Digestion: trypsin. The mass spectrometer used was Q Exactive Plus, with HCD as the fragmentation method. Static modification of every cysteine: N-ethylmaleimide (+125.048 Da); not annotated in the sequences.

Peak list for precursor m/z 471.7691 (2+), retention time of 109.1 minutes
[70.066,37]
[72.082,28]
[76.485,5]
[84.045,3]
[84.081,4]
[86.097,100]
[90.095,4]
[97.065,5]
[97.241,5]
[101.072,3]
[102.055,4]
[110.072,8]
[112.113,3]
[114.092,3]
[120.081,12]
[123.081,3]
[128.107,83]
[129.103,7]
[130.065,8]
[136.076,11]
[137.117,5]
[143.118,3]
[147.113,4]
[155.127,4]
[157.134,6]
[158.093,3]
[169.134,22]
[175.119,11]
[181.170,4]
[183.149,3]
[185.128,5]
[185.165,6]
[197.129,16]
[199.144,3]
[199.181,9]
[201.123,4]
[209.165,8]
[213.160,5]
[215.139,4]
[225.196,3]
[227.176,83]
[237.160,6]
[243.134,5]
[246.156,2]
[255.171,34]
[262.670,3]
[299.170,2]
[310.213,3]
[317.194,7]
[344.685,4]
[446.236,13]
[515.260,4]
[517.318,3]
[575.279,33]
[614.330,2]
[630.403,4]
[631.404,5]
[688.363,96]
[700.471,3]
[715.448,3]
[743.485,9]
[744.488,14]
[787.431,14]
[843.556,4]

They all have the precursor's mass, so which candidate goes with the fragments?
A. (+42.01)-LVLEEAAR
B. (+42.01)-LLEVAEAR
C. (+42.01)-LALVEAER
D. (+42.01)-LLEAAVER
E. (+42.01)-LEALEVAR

(A)
Number of matched b and y ions: 9 for A, 4 for B, 2 for C, 2 for D and 3 for E.

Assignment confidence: 85%
Fragment annotation: immonium L/I = 86.097; y6 = 688.363; a2 = 227.176; a1 = 128.107; b2 = 255.171; y5 = 575.279; immonium V = 72.082; y7 = 787.431; y4 = 446.236; y1 = 175.119; y3 = 317.194; b2-H2O = 237.160; internal VL-CO = 185.165; internal VL = 213.160; internal LE = 243.134; immonium E = 102.055; internal LE-CO = 215.139; y6 2+ = 344.685; immonium E-H2O = 84.045; y1-NH3 = 158.093; y2 = 246.156